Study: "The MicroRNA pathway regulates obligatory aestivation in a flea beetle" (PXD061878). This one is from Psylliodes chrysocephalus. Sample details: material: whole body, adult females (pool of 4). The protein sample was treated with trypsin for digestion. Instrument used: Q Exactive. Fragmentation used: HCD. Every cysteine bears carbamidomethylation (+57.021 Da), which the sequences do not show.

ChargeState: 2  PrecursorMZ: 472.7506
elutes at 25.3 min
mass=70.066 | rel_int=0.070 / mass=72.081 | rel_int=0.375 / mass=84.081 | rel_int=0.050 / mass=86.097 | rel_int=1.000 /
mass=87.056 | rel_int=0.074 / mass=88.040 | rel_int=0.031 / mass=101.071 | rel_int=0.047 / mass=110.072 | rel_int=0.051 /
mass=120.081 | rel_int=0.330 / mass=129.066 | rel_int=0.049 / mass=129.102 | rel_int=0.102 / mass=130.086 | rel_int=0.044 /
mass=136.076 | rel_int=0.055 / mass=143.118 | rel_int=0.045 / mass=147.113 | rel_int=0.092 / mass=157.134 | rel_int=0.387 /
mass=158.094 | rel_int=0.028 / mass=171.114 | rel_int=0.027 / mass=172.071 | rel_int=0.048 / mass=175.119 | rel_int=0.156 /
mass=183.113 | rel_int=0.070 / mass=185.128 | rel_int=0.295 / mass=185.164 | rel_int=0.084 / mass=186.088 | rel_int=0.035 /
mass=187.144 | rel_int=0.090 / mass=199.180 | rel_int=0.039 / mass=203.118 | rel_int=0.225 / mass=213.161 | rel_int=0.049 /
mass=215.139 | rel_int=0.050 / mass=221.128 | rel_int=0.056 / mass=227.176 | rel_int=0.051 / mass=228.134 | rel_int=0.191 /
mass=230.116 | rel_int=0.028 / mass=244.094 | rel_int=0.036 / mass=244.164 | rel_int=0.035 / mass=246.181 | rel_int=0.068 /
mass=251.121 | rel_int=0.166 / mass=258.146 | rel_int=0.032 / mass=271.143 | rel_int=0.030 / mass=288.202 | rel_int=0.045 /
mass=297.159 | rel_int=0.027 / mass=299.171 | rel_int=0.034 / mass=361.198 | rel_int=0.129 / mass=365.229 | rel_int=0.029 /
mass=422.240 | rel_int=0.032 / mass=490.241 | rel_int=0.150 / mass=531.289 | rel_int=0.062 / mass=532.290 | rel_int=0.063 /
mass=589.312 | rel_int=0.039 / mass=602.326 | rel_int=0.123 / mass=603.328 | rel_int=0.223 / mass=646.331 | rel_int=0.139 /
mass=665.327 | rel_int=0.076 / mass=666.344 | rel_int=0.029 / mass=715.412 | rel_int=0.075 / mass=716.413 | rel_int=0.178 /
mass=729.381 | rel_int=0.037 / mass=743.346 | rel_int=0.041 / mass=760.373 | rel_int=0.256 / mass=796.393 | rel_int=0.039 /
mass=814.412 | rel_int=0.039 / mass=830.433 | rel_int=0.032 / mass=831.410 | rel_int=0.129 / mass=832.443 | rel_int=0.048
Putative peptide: LANGVEWR - confident, 99%
PTMs: none | Molecular formula: C42H65N13O12 | Calculated monoisotopic mass: 943.4876 Da | Backbone bonds with an ion: 7 of 7 | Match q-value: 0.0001 | Protein match: Eukaryotic translation initiation factor 3 subunit D (PSYICH_LOCUS6663, A0A9P0CMT1) | Residues: 406-413
Explained peaks:
72.081  V immonium
86.097  L/I immonium
87.056  N immonium
157.134  a2
158.094  y1-17
172.071  int. NG
175.119  y1
185.128  b2
186.088  int. AN
299.171  b3
361.198  y2
490.241  y3
589.312  y4
646.331  y5
743.346  y6-17
760.373  y6
831.410  y7